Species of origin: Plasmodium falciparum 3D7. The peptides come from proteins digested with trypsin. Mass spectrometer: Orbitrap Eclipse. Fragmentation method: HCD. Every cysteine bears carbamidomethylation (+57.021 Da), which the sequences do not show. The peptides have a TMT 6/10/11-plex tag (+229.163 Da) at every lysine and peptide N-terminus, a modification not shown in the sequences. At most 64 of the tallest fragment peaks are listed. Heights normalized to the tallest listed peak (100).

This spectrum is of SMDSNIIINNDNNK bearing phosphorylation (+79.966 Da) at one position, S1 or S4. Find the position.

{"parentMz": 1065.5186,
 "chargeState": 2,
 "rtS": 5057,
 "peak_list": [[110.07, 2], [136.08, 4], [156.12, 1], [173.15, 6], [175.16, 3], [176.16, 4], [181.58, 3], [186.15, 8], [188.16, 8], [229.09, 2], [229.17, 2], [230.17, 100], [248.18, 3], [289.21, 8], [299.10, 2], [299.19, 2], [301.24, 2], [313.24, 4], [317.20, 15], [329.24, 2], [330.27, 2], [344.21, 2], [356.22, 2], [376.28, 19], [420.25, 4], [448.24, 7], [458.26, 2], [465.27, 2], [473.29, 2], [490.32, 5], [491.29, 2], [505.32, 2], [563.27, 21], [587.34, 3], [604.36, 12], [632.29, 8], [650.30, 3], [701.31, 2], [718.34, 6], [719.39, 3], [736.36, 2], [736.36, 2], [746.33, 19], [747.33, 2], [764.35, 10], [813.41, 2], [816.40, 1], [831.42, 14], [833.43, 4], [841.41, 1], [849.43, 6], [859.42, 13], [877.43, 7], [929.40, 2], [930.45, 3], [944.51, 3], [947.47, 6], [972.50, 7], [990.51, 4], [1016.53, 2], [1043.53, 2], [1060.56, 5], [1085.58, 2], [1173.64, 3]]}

The modified residue is S4: SMDS(ph)NIIINNDNNK. There is a fit between b1 at 317.20, b2 at 448.24 and b3 at 563.27 and S4, and none between b1 at 317.20, b2 at 448.24 and b3 at 563.27 and S1.

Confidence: high
Explained peaks:
  229.09 internal NN
  230.17 whole tag
  289.21 a1
  317.20 b1
  376.28 y1
  420.25 a2
  448.24 b2
  473.29 y2-17
  490.32 y2
  563.27 b3
  604.36 y3
  632.29 b4-98
  719.39 y4
  746.33 b5-98
  816.40 y5-17
  833.43 y5
  859.42 b6-98
  930.45 y6-17
  947.47 y6
  972.50 b7-98
  1016.53 prec-98^2
  1043.53 y7-17
  1060.56 y7
  1085.58 b8-98
  1173.64 y8